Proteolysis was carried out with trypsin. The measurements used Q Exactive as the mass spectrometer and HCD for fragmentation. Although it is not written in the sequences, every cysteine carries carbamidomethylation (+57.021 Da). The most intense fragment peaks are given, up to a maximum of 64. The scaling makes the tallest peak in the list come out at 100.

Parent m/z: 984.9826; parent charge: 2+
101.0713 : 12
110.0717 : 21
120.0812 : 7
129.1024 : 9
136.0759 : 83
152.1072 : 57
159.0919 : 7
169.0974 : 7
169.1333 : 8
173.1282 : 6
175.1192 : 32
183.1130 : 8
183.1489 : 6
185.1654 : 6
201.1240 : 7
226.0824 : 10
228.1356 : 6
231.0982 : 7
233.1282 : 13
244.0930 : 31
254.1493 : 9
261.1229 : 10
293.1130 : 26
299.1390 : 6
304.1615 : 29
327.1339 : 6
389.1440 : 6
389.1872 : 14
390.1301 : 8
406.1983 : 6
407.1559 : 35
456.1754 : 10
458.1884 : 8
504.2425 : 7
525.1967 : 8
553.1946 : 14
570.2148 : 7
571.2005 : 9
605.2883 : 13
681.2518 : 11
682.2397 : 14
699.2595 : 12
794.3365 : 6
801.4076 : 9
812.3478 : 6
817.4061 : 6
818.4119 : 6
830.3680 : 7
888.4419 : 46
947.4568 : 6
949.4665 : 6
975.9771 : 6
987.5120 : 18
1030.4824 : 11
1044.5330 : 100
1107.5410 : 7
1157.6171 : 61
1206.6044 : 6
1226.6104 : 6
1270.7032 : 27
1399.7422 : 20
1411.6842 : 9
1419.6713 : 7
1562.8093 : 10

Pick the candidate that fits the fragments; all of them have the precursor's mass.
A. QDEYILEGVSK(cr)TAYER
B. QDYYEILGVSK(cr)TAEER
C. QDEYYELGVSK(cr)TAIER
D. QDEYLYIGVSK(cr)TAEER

Pick B, QDYYEILGVSK(cr)TAEER. Compare the matched b and y ions: 3 for A, 17 for B, 5 for C and 11 for D.

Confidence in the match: high
Fragment ions:
175.1192	y1+
304.1615	y2+
504.2425	y4+
605.2883	y5+
801.4076	y6+
888.4419	y7+
987.5120	y8+
1044.5330	y9+
1157.6171	y10+
1270.7032	y11+
1399.7422	y12+
1562.8093	y13+
244.0930	b2+
407.1559	b3+
570.2148	b4+
699.2595	b5+
812.3478	b6+
226.0824	b2-H2O+
389.1440	b3-H2O+
390.1301	b3-NH3+
553.1946	b4-NH3+
681.2518	b5-H2O+
682.2397	b5-NH3+
794.3365	b6-H2O+
101.0713	a1+
975.9771	parent-H2O++
293.1130	internal YE
299.1390	internal YY-CO
327.1339	internal YY
406.1983	internal YEI
456.1754	internal YYE
571.2005	internal DYYE
136.0759	imm Y